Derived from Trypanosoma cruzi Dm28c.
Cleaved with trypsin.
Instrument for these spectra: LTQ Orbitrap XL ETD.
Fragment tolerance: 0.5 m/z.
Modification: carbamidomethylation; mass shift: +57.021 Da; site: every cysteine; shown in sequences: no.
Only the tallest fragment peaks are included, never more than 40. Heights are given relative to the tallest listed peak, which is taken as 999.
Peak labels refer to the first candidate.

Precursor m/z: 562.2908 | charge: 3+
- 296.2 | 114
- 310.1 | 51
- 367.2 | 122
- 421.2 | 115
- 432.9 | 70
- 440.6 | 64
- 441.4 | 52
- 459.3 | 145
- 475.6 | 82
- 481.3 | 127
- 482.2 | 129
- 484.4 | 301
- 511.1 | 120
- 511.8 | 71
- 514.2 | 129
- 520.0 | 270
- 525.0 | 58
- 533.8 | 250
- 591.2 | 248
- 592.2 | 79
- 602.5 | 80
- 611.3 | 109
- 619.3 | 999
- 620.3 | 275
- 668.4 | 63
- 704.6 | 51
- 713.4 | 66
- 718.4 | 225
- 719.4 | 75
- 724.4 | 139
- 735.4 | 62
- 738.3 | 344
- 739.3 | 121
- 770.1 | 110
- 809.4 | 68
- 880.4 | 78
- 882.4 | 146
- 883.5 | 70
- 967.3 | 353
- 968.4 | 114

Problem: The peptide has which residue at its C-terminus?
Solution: That is lysine (K).

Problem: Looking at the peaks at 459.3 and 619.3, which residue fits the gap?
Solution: The residue matching the gap of 160.0 is cysteine (C) with carbamidomethylation, residue mass 160.0.

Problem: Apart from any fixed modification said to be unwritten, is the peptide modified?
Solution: Yes, the peptide is modified: cyclisation to pyroglutamate on the N-terminus.

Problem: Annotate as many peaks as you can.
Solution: 459.3 -> y4 | 619.3 -> y5 +C | 310.1 -> y5++ | 718.4 -> y6 +V | 481.3 -> y8++ +NE | 602.5 -> y10++ +EL | 482.2 -> b4 | 611.3 -> b5 +E | 724.4 -> b6 +L | 967.3 -> b8 +NE | 484.4 -> b8++ | 533.8 -> b9++ +V | 713.4 -> b12++ +CAQ | 770.1 -> b13++ +L | 620.3 -> y5 M+1 | 719.4 -> y6 M+1 | 968.4 -> b8 M+1

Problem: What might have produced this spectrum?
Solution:
#1 [Gln->pyro-Glu]-QKLEELNEVCAQLK, 0.99